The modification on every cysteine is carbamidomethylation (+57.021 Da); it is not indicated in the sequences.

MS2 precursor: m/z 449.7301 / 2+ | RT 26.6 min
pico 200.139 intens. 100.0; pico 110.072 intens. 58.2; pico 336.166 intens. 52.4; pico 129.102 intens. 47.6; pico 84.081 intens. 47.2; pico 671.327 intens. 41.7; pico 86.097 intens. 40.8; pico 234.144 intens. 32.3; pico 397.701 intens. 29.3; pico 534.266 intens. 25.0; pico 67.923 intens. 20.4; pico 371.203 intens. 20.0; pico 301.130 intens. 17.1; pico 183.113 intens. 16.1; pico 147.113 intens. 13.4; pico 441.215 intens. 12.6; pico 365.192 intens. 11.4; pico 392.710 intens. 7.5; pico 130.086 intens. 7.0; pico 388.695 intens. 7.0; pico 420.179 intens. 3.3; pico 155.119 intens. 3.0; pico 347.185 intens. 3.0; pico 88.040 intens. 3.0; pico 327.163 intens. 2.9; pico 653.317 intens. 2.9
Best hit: NLHYHSK [secure]
Elemental formula: C40H59N13O11; Precursor mass error: -0.1 ppm; Intensity explained: 87%; Cleavages seen: 6 of 6; Protein match: Transcriptional regulator FleQ (fleQ, Q88ET0); Position in protein: 186-192; Precursor neutral mass: 897.446 Da
Identified fragments: 84.081: immonium K-17 | 86.097: immonium L/I | 110.072: immonium H | 129.102: y1-18 | 130.086: y1-17 | 147.113: y1 | 200.139: a2 | 234.144: y2 | 301.130: int HY | 327.163: y5-18^2+ | 336.166: y5^2+ | 347.185: b3-18 | 365.192: b3 | 371.203: y3 | 392.710: y6^2+ | 441.215: prec-17^2+ | 534.266: y4 | 653.317: y5-18 | 671.327: y5

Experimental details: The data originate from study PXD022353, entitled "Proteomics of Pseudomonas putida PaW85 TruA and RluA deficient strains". The material is from Pseudomonas putida KT2440. Sample details: strain: PaW85 (KT2440 isogenic); material: whole cells; genotype: wild type; medium: M9 glucose + casamino acids; time: mid-log phase. Cleaved with trypsin. The measurements were made on LTQ Orbitrap XL.